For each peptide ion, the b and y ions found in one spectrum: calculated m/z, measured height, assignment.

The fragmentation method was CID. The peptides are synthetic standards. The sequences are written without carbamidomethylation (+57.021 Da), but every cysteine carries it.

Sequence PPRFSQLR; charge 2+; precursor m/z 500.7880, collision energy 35
175.119; 33 [y1]
195.113; 5 [b2]
252.150; 1 [y4^2]
288.203; 5 [y2]
293.161; 1 [b5^2]
325.685; 1 [y5^2]
351.214; 12 [b3]
357.190; 9 [b6^2]
403.735; 100 [y6^2]
413.732; 12 [b7^2]
416.262; 7 [y3]
452.262; 47 [y7^2]
503.294; 3 [y4]
585.314; 4 [b5]
650.362; 64 [y5]
713.373; 18 [b6]
806.463; 5 [y6]
826.457; 59 [b7]
903.516; 1 [y7]

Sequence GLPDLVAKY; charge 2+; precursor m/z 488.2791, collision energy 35
171.113; 3 [b2]
182.081; 16 [y1]
268.166; 1 [b3]
297.186; 1 [y5^2]
310.176; 2 [y2]
381.213; 3 [y3]
397.742; 8 [b8^2]
403.226; 100 [y7^2]
459.768; 1 [y8^2]
480.282; 3 [y4]
496.277; 2 [b5]
593.366; 1 [y5]
595.345; 5 [b6]
666.382; 6 [b7]
708.393; 1 [y6]
794.477; 37 [b8]
805.445; 14 [y7]
918.529; 1 [y8]

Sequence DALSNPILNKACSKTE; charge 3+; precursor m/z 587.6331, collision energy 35
187.071; 5 [b2]
189.105; 1 [y3^2]
249.108; 1 [y2]
300.155; 7 [b3]
312.637; 1 [y5^2]
348.155; 1 [y6^2]
377.203; 1 [y3]
387.187; 3 [b4]
412.203; 2 [y7^2]
464.235; 1 [y4]
469.224; 3 [y8^2]
501.230; 2 [b5]
525.766; 29 [y9^2]
533.798; 1 [b10^2]
569.317; 3 [b11^2]
582.308; 1 [y10^2]
598.283; 1 [b6]
624.266; 3 [y5]
630.834; 33 [y11^2]
649.332; 1 [b12^2]
687.856; 21 [y12^2]
692.848; 1 [b13^2]
695.303; 3 [y6]
711.367; 1 [b7]
731.372; 100 [y13^2]
756.896; 1 [b14^2]
787.914; 75 [y14^2]
807.419; 3 [b15^2]
823.398; 1 [y7]
823.433; 1 [y15^2]
824.451; 1 [b8]
937.441; 1 [y8]
938.494; 1 [b9]
1050.525; 1 [y9]
1066.589; 1 [b10]
1137.626; 1 [b11]
1163.609; 1 [y10]
1260.662; 1 [y11]
1297.657; 1 [b12]
1384.689; 1 [b13]

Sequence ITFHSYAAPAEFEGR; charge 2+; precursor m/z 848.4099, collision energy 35
361.183; 1 [y3]
362.207; 1 [b3]
403.196; 1 [y7^2]
438.714; 1 [y8^2]
446.222; 1 [b8^2]
474.233; 1 [y9^2]
499.266; 10 [b4]
508.251; 9 [y4]
530.267; 2 [b10^2]
586.298; 12 [b5]
599.280; 1 [y11^2]
637.294; 3 [y5]
667.810; 38 [y12^2]
668.322; 38 [b12^2]
708.331; 4 [y6]
732.843; 7 [b13^2]
741.344; 10 [y13^2]
749.362; 13 [b6]
761.354; 1 [b14^2]
791.868; 5 [y14^2]
805.384; 100 [y7]
820.399; 23 [b7]
876.421; 60 [y8]
891.436; 40 [b8]
947.458; 62 [y9]
988.489; 1 [b9]
1059.526; 2 [b10]
1110.521; 56 [y10]
1188.568; 6 [b11]
1197.553; 73 [y11]
1334.612; 5 [y12]
1335.637; 4 [b12]
1464.679; 4 [b13]
1481.681; 1 [y13]
1521.701; 1 [b14]
1582.729; 1 [y14]

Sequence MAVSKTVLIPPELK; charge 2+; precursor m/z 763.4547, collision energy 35
260.197; 2 [y2]
302.153; 2 [b3]
359.202; 1 [b7^2]
389.185; 3 [b4]
389.239; 3 [y3]
405.260; 1 [y7^2]
472.286; 1 [b9^2]
486.292; 4 [y4]
505.318; 1 [y9^2]
517.280; 4 [b5]
520.812; 1 [b10^2]
569.339; 2 [b11^2]
569.366; 2 [y10^2]
583.345; 100 [y5]
612.882; 4 [y11^2]
618.328; 6 [b6]
633.860; 1 [b12^2]
662.416; 5 [y12^2]
690.402; 1 [b13^2]
696.429; 15 [y6]
697.935; 7 [y13^2]
717.396; 9 [b7]
809.513; 14 [y7]
830.480; 11 [b8]
908.582; 11 [y8]
943.565; 66 [b9]
1009.629; 25 [y9]
1040.617; 2 [b10]
1137.670; 3 [b11]
1137.724; 3 [y10]
1224.756; 4 [y11]
1266.713; 3 [b12]
1323.825; 1 [y12]
1379.797; 2 [b13]
1394.862; 1 [y13]

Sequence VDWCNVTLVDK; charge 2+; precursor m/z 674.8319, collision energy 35
215.103; 2 [b2]
262.140; 19 [y2]
288.174; 1 [y5^2]
361.208; 18 [y3]
401.182; 5 [b3]
474.292; 17 [y4]
561.213; 9 [b4]
567.784; 100 [y9^2]
575.340; 44 [y5]
625.298; 11 [y10^2]
675.255; 1 [b5]
774.324; 15 [b6]
788.451; 37 [y7]
875.372; 5 [b7]
948.482; 38 [y8]
988.456; 15 [b8]
1087.524; 26 [b9]
1134.561; 17 [y9]
1202.551; 6 [b10]
1249.588; 5 [y10]

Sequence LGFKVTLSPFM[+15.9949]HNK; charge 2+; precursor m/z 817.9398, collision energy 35
261.156; 5 [y2]
318.181; 5 [b3]
380.242; 2 [b7^2]
398.215; 11 [y3]
438.705; 2 [y7^2]
446.276; 21 [b4]
472.284; 4 [b9^2]
495.247; 4 [y8^2]
545.250; 53 [y4]
545.345; 53 [b5]
595.305; 5 [y10^2]
619.336; 4 [b11^2]
646.392; 48 [b6]
659.353; 19 [y11^2]
692.318; 8 [y5]
732.887; 18 [y12^2]
744.887; 31 [b13^2]
759.476; 77 [b7]
761.398; 25 [y13^2]
789.371; 97 [y6]
846.508; 46 [b8]
876.403; 90 [y7]
943.561; 3 [b9]
989.487; 37 [y8]
1090.535; 100 [y9]
1090.630; 100 [b10]
1189.603; 45 [y10]
1237.665; 11 [b11]
1317.698; 2 [y11]
1374.724; 8 [b12]
1464.767; 1 [y12]
1488.767; 2 [b13]

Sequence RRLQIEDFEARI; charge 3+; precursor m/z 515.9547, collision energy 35
157.108; 1 [b2^2]
180.124; 1 [y3^2]
277.680; 2 [b4^2]
288.203; 1 [y2]
313.210; 1 [b2]
318.179; 1 [y5^2]
334.222; 1 [b5^2]
359.240; 34 [y3]
398.743; 12 [b6^2]
426.294; 2 [b3]
440.214; 1 [y7^2]
456.257; 86 [b7^2]
488.283; 7 [y4]
529.791; 6 [b8^2]
554.352; 1 [b4]
594.312; 100 [b9^2]
617.327; 1 [y10^2]
629.831; 5 [b10^2]
635.351; 22 [y5]
667.436; 1 [b5]
695.378; 1 [y11^2]
750.378; 7 [y6]
796.479; 1 [b6]
879.421; 3 [y7]
911.506; 1 [b7]
992.505; 1 [y8]
1058.574; 1 [b8]
1120.563; 1 [y9]
1187.617; 1 [b9]
1233.647; 1 [y10]

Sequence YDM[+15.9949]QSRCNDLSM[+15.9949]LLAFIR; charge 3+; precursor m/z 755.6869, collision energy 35
218.139; 1 [y3^2]
279.098; 3 [b2]
288.203; 8 [y2]
310.200; 2 [y5^2]
399.166; 3 [b6^2]
426.133; 4 [b3]
435.271; 30 [y3]
440.260; 7 [y7^2]
479.181; 5 [b7^2]
483.776; 12 [y8^2]
506.309; 67 [y4]
536.203; 8 [b8^2]
540.318; 4 [y9^2]
554.192; 8 [b4]
593.716; 23 [b9^2]
619.393; 70 [y5]
641.224; 33 [b5]
650.258; 43 [b10^2]
693.774; 18 [b11^2]
732.477; 46 [y6]
734.868; 100 [y12^2]
767.292; 15 [b12^2]
797.325; 7 [b6]
812.919; 15 [y13^2]
823.834; 47 [b13^2]
856.435; 18 [y14^2]
879.512; 28 [y7]
880.376; 48 [b14^2]
915.895; 38 [b15^2]
920.464; 16 [y15^2]
966.544; 55 [y8]
989.429; 22 [b16^2]
993.982; 10 [y16^2]
1045.971; 11 [b17^2]
1051.495; 8 [y17^2]
1071.398; 3 [b8]
1079.628; 12 [y9]
1186.425; 9 [b9]
1194.655; 5 [y10]
1299.509; 11 [b10]
1308.698; 3 [y11]
1386.541; 3 [b11]
1468.729; 1 [y12]

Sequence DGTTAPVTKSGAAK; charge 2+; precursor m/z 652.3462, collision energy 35
218.150; 2 [y2]
274.103; 2 [b3]
289.187; 1 [y3]
331.695; 1 [y7^2]
346.208; 1 [y4]
375.151; 1 [b4]
381.229; 1 [y8^2]
429.756; 12 [y9^2]
433.241; 6 [y5]
436.230; 1 [b9^2]
446.188; 5 [b5]
465.274; 6 [y10^2]
479.746; 1 [b10^2]
515.798; 6 [y11^2]
543.241; 1 [b6]
561.336; 3 [y6]
566.322; 5 [y12^2]
579.293; 1 [b13^2]
594.833; 37 [y13^2]
642.309; 4 [b7]
662.383; 6 [y7]
743.357; 1 [b8]
761.452; 3 [y8]
858.504; 100 [y9]
871.452; 1 [b9]
929.541; 14 [y10]
958.484; 1 [b10]
1015.505; 1 [b11]
1030.589; 5 [y11]
1086.543; 4 [b12]
1131.637; 1 [y12]
1157.580; 5 [b13]

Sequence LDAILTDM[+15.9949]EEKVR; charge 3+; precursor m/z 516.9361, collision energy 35
175.119; 1 [y1]
229.118; 13 [b2]
266.166; 1 [y4^2]
274.187; 1 [y2]
300.155; 11 [b3]
402.282; 2 [y3]
404.205; 6 [y6^2]
413.239; 10 [b4]
461.719; 6 [y7^2]
512.242; 1 [y8^2]
526.324; 2 [b5]
531.325; 1 [y4]
568.784; 64 [y9^2]
625.326; 27 [y10^2]
627.371; 1 [b6]
638.310; 1 [b11^2]
660.845; 100 [y11^2]
687.845; 1 [b12^2]
718.359; 26 [y12^2]
742.398; 1 [b7]
807.403; 1 [y6]
889.434; 1 [b8]
922.430; 1 [y7]
1018.476; 1 [b9]
1023.478; 1 [y8]
1136.562; 1 [y9]
1147.519; 1 [b10]
1275.614; 1 [b11]

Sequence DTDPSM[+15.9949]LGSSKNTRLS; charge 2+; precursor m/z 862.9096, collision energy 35
332.109; 1 [b3]
375.235; 1 [y3]
429.162; 1 [b4]
446.746; 1 [y8^2]
475.257; 1 [y9^2]
476.283; 2 [y4]
516.194; 1 [b5]
568.250; 1 [b11^2]
590.326; 5 [y5]
605.316; 2 [y11^2]
625.272; 1 [b12^2]
663.229; 1 [b6]
697.359; 100 [y13^2]
718.421; 3 [y6]
753.846; 3 [b14^2]
754.872; 5 [y14^2]
776.313; 3 [b7]
805.396; 22 [y15^2]
805.453; 22 [y7]
810.388; 8 [b15^2]
833.335; 1 [b8]
892.485; 3 [y8]
920.367; 1 [b9]
949.506; 9 [y9]
1007.399; 1 [b10]
1062.590; 4 [y10]
1135.494; 1 [b11]
1209.626; 1 [y11]
1249.536; 1 [b12]
1296.658; 1 [y12]
1350.584; 1 [b13]
1393.710; 1 [y13]
1609.785; 1 [y15]

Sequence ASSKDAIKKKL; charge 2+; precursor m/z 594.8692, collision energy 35
260.197; 10 [y2]
374.203; 8 [b4]
388.292; 17 [y3]
465.274; 4 [b9^2]
489.230; 16 [b5]
516.387; 100 [y4]
529.322; 96 [b10^2]
559.351; 10 [y10^2]
560.267; 6 [b6]
629.471; 2 [y5]
673.352; 26 [b7]
700.508; 9 [y6]
801.446; 9 [b8]
815.535; 16 [y7]
929.541; 25 [b9]